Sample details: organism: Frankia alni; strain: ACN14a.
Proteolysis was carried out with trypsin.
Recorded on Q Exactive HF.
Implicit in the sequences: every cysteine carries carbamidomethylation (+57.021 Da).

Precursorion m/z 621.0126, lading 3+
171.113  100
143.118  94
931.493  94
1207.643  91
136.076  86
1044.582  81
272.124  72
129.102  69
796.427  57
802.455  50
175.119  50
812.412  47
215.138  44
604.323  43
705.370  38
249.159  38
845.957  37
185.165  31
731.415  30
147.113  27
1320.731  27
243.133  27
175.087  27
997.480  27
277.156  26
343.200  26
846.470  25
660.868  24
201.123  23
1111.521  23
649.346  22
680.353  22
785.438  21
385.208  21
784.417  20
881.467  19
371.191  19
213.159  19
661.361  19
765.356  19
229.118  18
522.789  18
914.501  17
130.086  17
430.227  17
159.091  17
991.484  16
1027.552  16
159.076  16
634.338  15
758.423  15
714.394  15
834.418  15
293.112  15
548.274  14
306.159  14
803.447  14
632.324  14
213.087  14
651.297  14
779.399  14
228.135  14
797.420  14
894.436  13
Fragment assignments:
y(1)+ +R	175.119
y(7)+	731.415
y(8)+ +A	802.455
y(9)+ +E	931.493
y(10)+ +I	1044.582
y(10)++	522.789
y(11)+ +Y	1207.643
y(11)++	604.323
y(12)+ +I	1320.731
y(12)++	660.868
y(15)++ +GDV	796.427
y(16)++ +V	845.957
y(17)++ +A	881.467
b(2)+ +VA	171.113
y(7)-NH3+	714.394
y(10)-NH3+	1027.552
a(2)+	143.118
internal VI-CO	185.165
internal VI	213.159
internal IE-CO	215.138
internal AVG	228.135
internal IE	243.133
internal IY-CO	249.159
internal VGD	272.124
internal IY	277.156
internal VGDV	371.191
internal GDVI	385.208
Imm-Y	136.076
Putative IDs:
1. VAVGDVIYIEANSGAVKR, near certain
Mods: none | Elemental formula: C82H137N23O26 | Calculated monoisotopic mass: 1860.0105 Da | Precursor mass error: +2.9 ppm | Matched intensity: 62% | Bond coverage: 10 of 17 | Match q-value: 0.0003 | Precursor neutral mass: 1860.016 Da